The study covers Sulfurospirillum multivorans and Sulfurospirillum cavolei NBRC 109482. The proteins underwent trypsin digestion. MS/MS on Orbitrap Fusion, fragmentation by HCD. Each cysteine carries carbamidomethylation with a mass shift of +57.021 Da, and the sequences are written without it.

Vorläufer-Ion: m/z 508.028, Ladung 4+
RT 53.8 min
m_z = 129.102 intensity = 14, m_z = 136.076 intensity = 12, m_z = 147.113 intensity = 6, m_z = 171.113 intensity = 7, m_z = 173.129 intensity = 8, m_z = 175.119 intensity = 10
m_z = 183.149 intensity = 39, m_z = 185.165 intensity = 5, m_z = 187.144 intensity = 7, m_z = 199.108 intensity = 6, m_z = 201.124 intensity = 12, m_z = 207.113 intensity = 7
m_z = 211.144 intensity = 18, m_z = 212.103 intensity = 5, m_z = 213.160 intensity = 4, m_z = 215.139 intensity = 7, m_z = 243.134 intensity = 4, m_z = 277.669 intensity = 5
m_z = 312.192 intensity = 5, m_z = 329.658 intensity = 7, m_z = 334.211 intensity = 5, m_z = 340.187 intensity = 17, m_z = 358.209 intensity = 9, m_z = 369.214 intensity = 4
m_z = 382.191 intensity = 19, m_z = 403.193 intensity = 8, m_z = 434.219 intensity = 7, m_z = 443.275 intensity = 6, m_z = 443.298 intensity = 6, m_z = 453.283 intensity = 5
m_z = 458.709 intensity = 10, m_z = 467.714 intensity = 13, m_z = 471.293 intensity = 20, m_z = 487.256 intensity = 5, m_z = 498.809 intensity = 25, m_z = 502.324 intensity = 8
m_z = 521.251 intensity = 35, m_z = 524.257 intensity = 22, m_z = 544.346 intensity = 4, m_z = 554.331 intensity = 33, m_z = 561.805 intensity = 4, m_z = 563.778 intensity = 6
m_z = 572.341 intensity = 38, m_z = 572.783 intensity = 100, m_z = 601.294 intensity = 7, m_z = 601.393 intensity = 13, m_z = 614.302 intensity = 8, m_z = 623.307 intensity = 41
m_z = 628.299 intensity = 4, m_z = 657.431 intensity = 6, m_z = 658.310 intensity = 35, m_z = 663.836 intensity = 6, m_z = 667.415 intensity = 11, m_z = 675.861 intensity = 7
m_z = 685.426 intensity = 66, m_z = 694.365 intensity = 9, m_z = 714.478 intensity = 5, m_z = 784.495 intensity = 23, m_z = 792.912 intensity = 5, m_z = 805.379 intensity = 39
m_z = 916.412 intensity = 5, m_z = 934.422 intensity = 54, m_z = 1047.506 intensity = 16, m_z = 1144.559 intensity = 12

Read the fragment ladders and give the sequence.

Charge 4+ and m/z 508.028 put the neutral mass of the precursor at 2028.083 Da.

Stepping through the y ions from the C-terminus, beginning from water plus a proton (19.018):
y1 175.119: +156.101 = R
y3 434.219: +259.100 = a gap that could be C(+57.02) + V, or M + Q
y4 521.251: +87.032 = S
y5 658.310: +137.059 = H
y6 805.379: +147.069 = F
y7 934.422: +129.043 = E
y8 1047.506: +113.084 = L/I
y9 1144.559: +97.053 = P
From the end of the y ladder to the whole peptide (MH+): 884.53 = a stretch of undetermined residues

The b ions, taken from the N-terminus, build up from a proton (1.007):
b ion 358.209: +357.202 = a stretch of undetermined residues
b ion 471.293: +113.084 = L/I
b ion 572.341: +101.048 = T
b ion 685.426: +113.085 = L/I
b ion 784.495: +99.069 = V

From b 784.495, y 1144.559 and the neutral mass: 101.04 = T

The steps fix <357.202>LTLVTPLEFHS<259.100>R, where a mass stands for residues that they leave open. Mass does not tell L from I, so L stands for either.

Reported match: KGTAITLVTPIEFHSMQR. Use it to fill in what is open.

357.202 = KGTA (calculated 357.201)
259.100 = MQ (calculated 259.099)
Total: 2028.083 Da calculated, 2028.083 Da from the precursor.

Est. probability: 99%
Assigned peaks: {"internal TP-28": 171.113, "internal VT-28": 173.129, "y1": 175.119, "internal PI-28": 183.149, "internal LV-28": 185.165, "internal IT-28": 187.144, "internal TP": 199.108, "internal VT": 201.124, "internal PI": 211.144, "internal LV": 213.160, "internal IT": 215.139, "internal IE": 243.134, "b6-18^2": 277.669, "internal TPI": 312.192, "y5^2": 329.658, "b7-18^2": 334.211, "internal PIE": 340.187, "b4": 358.209, "y9^3": 382.191, "y6^2": 403.193, "y3": 434.219, "b9^2": 443.275, "a5": 443.298, "b5-18": 453.283, "y7-18^2": 458.709, "y7^2": 467.714, "b5": 471.293, "internal PIEF": 487.256, "y4": 521.251, "y8^2": 524.257, "a6": 544.346, "b6-18": 554.331, "y9-18^2": 563.778, "b6": 572.341, "y9^2": 572.783, "y10-18^2": 614.302, "y10^2": 623.307, "a7": 657.431, "y5": 658.310, "y11-18^2": 663.836, "b7-18": 667.415, "b7": 685.426, "b8": 784.495, "y6": 805.379, "y7-18": 916.412, "y7": 934.422, "y8": 1047.506, "y9": 1144.559}